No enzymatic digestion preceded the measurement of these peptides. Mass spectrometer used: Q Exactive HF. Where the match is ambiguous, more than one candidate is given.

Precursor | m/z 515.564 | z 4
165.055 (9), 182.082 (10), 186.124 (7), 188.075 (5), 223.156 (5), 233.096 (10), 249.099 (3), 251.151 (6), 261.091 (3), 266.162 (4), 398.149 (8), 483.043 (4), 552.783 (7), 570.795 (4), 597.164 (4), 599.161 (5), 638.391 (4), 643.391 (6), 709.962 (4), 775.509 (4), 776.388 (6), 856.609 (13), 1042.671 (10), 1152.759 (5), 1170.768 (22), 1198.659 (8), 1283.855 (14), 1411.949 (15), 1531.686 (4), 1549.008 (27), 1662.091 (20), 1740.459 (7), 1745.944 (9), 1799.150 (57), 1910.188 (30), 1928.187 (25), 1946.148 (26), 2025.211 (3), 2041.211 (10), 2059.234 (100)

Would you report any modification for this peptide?
Nope.

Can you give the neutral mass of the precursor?
Neutral mass: 2058.227 Da; formula: (m/z − 1.00728) × 4.

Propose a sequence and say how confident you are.
MEHIHKLKADKARKKLL
Chance of being right: 0.99

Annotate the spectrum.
[(2059.234, "precursor"), (1799.150, "y15"), (1910.188, "y16-H2O"), (1549.008, "y13"), (1928.187, "y16"), (1170.768, "y10"), (1662.091, "y14"), (1411.949, "y12"), (1283.855, "y11"), (856.609, "y7"), (233.096, "a2"), (1042.671, "y9"), (398.149, "b3"), (776.388, "b6"), (251.151, "int HI"), (643.391, "b16+++"), (223.156, "int HI-CO"), (1152.759, "y10-H2O"), (266.162, "int HK"), (261.091, "b2")]

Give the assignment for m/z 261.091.
At m/z 261.091: b2, corresponding to the first 2 residues (ME), charge 1+.